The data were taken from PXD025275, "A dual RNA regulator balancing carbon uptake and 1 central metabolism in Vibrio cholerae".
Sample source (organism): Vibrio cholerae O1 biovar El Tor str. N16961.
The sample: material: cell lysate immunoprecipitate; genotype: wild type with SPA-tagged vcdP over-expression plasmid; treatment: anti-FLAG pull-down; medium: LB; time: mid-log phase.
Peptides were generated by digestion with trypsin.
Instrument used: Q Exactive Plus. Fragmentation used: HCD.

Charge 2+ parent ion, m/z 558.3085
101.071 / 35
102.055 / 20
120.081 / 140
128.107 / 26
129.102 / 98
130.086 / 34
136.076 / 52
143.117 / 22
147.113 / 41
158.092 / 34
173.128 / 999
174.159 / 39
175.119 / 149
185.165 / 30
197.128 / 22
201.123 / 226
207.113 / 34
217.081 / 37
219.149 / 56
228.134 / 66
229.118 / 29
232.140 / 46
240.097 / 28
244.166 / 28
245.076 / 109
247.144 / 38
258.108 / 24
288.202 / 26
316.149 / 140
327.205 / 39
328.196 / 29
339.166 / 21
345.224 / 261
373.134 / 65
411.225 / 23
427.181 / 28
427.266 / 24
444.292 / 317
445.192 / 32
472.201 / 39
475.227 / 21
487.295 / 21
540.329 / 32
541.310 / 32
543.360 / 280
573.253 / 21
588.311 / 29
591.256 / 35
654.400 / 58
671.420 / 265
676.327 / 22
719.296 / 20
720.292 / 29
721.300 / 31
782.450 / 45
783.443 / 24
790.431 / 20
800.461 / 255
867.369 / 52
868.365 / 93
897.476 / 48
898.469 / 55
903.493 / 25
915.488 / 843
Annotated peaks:
y1 +R	175.119
y2 +L	288.202
y3 +G	345.224
y4 +V	444.292
y5 +V	543.360
y6 +Q	671.420
y7 +E	800.461
y8 +D	915.488
b2 +SL	201.123
b3 +D	316.149
b4 +E	445.192
b5 +Q	573.253
y1-NH3	158.092
y3-NH3	328.196
y4-NH3	427.266
y7-H2O	782.450
y8-H2O	897.476
y8-NH3	898.469
b4-H2O	427.181
a2	173.128
internal DE-CO	217.081
internal QV	228.134
internal LD	229.118
internal EQ-H2O	240.097
internal DE	245.076
internal EQ	258.108
internal DEQ	373.134
internal DEQV	472.201
imm. Q	101.071
imm. E	102.055
First choice: SLDEQVVGLR
Probability: 0.99
Lower-ranked matches: -
Modified residues: none
Chemical formula: C47H82N14O17
Theoretical neutral mass: 1114.5982 Da
Mass error: +3.8 ppm
Backbone bonds with an ion: 8 of 9
From protein: Cytochrome d ubiquinol oxidase, subunit I (VC_1844, Q9KR03)
Protein's organism: Vibrio cholerae
Residues whose order the peaks leave open: S1-L2